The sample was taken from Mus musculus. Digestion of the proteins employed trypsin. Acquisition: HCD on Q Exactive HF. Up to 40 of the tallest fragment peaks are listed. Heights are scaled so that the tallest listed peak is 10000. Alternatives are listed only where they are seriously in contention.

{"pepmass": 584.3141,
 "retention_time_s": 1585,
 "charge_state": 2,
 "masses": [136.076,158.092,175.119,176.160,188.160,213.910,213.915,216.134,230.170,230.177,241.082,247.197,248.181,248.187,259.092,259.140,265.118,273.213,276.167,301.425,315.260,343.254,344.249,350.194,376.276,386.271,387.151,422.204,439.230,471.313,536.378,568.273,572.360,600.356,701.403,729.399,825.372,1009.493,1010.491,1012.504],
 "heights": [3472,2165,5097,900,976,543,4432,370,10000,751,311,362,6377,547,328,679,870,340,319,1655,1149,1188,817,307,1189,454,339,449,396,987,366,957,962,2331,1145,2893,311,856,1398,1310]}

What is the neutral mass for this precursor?
1166.614 Da, calculated as (m/z − 1.00728) × 2.

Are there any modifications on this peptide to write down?
Yes. Modification list: a TMT 6/10/11-plex tag on the N-terminus.

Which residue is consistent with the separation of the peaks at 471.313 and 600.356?
gap=129.043; residue=glutamate (E); residue mass=129.043

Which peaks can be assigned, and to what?
175.119 [y1 +R], 276.167 [y2 +T], 439.230 [y3 +Y], 568.273 [y4 +E], 825.372 [y6 +QE], 343.254 [b1 +(+229.16)-L], 471.313 [b2 +Q], 600.356 [b3 +E], 729.399 [b4 +E], 158.092 [y1-17], 259.140 [y2-17], 422.204 [y3-17], 315.260 [a1], 572.360 [a3], 701.403 [a4], 387.151 [int. QEE], 136.076 [immonium Y], 230.170 [whole tag]

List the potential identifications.
(+229.16)-LQEEYTR
Confidence: 99%

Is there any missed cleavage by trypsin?
It has none.

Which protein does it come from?
Tyrosine-protein phosphatase non-receptor type 4 (Ptpn4, Q9WU22), residues 117 to 123; it is shared, with other genes numbering 1.